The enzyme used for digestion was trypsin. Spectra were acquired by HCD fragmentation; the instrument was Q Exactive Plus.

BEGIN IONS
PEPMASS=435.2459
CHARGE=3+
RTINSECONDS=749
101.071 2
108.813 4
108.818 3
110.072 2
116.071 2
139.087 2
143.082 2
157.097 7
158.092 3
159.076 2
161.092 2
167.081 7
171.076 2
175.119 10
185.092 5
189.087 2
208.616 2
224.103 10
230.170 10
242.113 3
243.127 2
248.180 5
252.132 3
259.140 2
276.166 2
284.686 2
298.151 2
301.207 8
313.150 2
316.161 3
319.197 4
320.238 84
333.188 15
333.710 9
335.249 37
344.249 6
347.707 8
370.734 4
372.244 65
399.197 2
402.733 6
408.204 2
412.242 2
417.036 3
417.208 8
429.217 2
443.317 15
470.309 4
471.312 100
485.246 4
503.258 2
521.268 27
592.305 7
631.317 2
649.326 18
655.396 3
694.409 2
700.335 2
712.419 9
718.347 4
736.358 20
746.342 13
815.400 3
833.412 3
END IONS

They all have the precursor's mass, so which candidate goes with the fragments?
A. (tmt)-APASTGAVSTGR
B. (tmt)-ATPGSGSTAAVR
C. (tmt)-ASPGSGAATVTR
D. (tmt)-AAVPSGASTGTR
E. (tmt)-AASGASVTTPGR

D fits best.

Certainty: almost certain, 99%
Annotated peaks: {"471.312": "b_3", "372.244": "b_2", "521.268": "y_5", "736.358": "y_8", "649.326": "y_7", "443.317": "a_3", "333.188": "y_3", "175.119": "y_1", "224.103": "PSG-H2O internal", "230.170": "whole tag", "712.419": "b_6", "301.207": "b_1", "417.208": "y_9++", "592.305": "y_6", "167.081": "PS-H2O internal", "157.097": "PS-CO internal", "344.249": "a_2", "185.092": "PS internal", "718.347": "y_8-H2O", "815.400": "y_9-H2O", "655.396": "b_5", "158.092": "y_1-NH3", "316.161": "y_3-NH3", "252.132": "y_5-H2O++", "242.113": "PSG internal", "833.412": "y_9", "189.087": "ST internal", "694.409": "b_6-H2O", "259.140": "y_2-NH3", "408.204": "y_9-H2O++", "276.166": "y_2", "503.258": "y_5-H2O", "161.092": "ST-CO internal", "631.317": "y_7-H2O", "171.076": "ST-H2O internal", "159.076": "AS internal", "313.150": "PSGA internal", "208.616": "y_4-H2O++"}